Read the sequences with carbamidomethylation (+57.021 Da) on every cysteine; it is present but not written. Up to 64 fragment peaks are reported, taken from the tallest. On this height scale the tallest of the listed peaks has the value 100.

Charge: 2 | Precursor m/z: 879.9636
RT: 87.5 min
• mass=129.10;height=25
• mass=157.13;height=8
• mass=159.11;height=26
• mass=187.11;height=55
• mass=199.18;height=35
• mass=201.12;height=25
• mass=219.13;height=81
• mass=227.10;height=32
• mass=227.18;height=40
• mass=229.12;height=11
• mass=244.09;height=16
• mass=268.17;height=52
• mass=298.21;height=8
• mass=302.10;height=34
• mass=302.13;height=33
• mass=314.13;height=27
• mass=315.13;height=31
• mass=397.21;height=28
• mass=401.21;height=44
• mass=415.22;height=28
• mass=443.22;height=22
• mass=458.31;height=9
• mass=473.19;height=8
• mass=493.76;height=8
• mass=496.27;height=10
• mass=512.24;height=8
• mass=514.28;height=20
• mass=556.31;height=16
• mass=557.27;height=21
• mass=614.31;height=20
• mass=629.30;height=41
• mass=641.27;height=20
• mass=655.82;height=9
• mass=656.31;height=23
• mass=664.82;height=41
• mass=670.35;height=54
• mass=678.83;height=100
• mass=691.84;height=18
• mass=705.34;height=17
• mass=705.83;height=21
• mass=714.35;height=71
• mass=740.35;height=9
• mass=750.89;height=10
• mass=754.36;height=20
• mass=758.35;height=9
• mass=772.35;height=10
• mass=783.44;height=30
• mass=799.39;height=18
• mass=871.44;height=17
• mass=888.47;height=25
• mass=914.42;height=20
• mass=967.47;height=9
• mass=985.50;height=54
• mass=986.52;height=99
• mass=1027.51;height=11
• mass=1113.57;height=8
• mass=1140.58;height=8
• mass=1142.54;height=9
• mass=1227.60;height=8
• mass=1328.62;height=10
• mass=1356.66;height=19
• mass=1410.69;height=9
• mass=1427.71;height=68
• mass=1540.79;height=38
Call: VSVDLDELNKNEALLS
Est. probability: 99%
Alternative assignments: none close
Theoretical neutral mass: 1757.9047 Da
Error: +4.5 ppm
Explained intensity: 59%
Measured neutral mass: 1757.913 Da
Order not shown by the fragments: V1-S2, V3-D4, N9-K10, L15-S16
What each peak is:
mz,ion
159.11,a2
187.11,b2
199.18,internal LL-CO
201.12,y2-H2O
219.13,y2
227.18,internal LL
229.12,internal DL
244.09,internal NE
268.17,b3-H2O
298.21,internal ALL
302.13,internal SVD
315.13,internal NEA
401.21,b4
415.22,internal SVDL
473.19,internal DLDE
496.27,b5-H2O
514.28,b5
614.31,b11²⁺
629.30,b6
678.83,b12²⁺
705.34,b13-H2O²⁺
705.83,b13-NH3²⁺
714.35,b13²⁺
740.35,b7-H2O
758.35,b7
871.44,b8
888.47,y8
967.47,b9-H2O
1113.57,b10
1227.60,b11
1356.66,b12
1410.69,b13-NH3
1427.71,b13
1540.79,b14

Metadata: The sample derives from Arabidopsis thaliana. Sample conditions: strain: Columbia-0; genotype: wild type. Digestion was done with trypsin. Fragmentation by HCD; spectra measured on Q Exactive HF.